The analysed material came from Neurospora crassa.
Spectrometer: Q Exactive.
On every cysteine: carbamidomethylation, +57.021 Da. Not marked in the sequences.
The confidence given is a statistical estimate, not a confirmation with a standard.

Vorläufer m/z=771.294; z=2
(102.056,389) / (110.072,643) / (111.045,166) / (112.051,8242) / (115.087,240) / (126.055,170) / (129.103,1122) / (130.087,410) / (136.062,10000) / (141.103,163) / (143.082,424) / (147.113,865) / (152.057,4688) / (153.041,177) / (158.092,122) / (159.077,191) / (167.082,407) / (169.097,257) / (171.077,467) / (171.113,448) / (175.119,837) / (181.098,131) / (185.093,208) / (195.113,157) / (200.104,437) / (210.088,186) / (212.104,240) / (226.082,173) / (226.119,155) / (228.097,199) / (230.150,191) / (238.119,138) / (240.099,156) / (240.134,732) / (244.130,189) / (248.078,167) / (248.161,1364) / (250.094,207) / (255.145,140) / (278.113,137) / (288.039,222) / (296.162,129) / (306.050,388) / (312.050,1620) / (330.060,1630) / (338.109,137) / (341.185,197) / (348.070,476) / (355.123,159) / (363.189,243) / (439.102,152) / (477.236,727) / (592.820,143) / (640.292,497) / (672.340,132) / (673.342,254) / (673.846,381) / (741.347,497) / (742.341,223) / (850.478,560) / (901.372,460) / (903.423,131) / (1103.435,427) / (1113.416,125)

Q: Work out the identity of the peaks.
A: 147.113 = y(1) +K; 248.161 = y(2) +T; 363.189 = y(3) +D; 477.236 = y(4) +N; 640.292 = y(5) +Y; 741.347 = y(6) +T; 901.372 = y(7) +C; 1103.435 = y(9) +SD; 171.113 = b(2) +LG; 338.109 = b(3) +S[Phospho]; 129.103 = y(1)-H2O; 130.087 = y(1)-NH3; 230.150 = y(2)-H2O; 240.134 = b(3)-H3PO4; 341.185 = b(4)-H3PO4; 742.341 = y(6)+i

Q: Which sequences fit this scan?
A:
1. LGS[Phospho]TSDCTYNDTK, 0.90
2. LGST[Phospho]SDCTYNDTK, 0.10
These differ only in where the modification sits.

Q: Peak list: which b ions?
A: b2 and b3.

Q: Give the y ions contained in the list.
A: y1, y2, y3, y4, y5, y6, y7 and y9.

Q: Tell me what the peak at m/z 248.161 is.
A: m/z 248.161 is labelled y(2), which refers to the last 2 residues (TK), charge 1+.